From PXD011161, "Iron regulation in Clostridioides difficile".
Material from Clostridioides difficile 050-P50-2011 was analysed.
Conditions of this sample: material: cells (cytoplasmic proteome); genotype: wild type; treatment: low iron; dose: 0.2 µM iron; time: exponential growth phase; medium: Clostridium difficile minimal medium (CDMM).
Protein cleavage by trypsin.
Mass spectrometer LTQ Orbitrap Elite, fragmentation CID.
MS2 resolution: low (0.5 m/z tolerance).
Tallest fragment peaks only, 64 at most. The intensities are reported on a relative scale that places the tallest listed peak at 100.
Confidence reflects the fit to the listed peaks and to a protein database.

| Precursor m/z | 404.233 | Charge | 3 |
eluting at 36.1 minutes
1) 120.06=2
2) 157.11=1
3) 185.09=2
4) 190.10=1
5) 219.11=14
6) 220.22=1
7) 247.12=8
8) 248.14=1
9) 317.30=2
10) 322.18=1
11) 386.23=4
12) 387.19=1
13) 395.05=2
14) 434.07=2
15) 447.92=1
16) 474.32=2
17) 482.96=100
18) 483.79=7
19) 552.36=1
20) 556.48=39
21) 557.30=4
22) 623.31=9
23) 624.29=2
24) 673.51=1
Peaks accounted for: 317.30 y3 +VAK | 482.96 y8^2 | 556.48 y9^2 +F | 247.12 b2 +VF | 219.11 a2 | 120.06 Imm-F
Putative IDs: {"VFYKENIVAK": "strong, 90%"}
Elemental formula: C58H91N13O15
Monoisotopic mass: 1209.6758 Da
Explained intensity: 79%